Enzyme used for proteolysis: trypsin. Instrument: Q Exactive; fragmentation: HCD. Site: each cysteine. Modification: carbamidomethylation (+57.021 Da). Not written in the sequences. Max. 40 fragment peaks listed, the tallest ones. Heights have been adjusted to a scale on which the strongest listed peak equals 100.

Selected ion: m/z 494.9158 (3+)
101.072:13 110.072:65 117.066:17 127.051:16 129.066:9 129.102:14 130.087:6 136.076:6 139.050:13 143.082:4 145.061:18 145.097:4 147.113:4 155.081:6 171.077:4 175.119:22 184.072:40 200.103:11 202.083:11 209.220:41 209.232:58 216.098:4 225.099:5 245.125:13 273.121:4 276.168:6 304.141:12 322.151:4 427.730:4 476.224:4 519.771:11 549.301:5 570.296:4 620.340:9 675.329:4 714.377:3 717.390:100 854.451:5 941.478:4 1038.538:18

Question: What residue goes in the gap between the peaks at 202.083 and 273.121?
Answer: The residue matching the gap of 71.038 is alanine (A), residue mass 71.037.

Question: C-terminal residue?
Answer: Arginine, i.e. R.

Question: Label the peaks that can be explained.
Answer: 175.119 [y1 +R], 549.301 [y5], 620.340 [y6 +A], 717.390 [y7 +P], 854.451 [y8 +H], 427.730 [y8(2+)], 941.478 [y9 +S], 1038.538 [y10 +P], 519.771 [y10(2+)], 570.296 [y11(2+) +T], 145.061 [b2 +GS], 202.083 [b3 +G], 273.121 [b4 +A], 245.125 [y2-17], 127.051 [b2-18], 184.072 [b3-18], 117.066 [a2], 101.072 [internal GA-28], 129.066 [internal GA], 143.082 [internal AA], 200.103 [internal GAA], 216.098 [internal SGA], 225.099 [internal SH], 304.141 [internal PSH-18], 322.151 [internal PSH], 110.072 [imm(H)]

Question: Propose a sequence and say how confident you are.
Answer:
- GSGAATPSHPASSLSR, 99%

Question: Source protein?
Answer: Serine-rich adhesin for platelets (A0A1I8HFG1), residues 179 to 194; number of other genes with the same peptide: 3.

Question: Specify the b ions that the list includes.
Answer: b2, b3 and b4.

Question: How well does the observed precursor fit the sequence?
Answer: Theory gives m/z 494.9147; the error is then +2.2 ppm.

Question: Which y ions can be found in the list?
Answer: y1, y5, y6, y7, y8, y9, y10 and y11.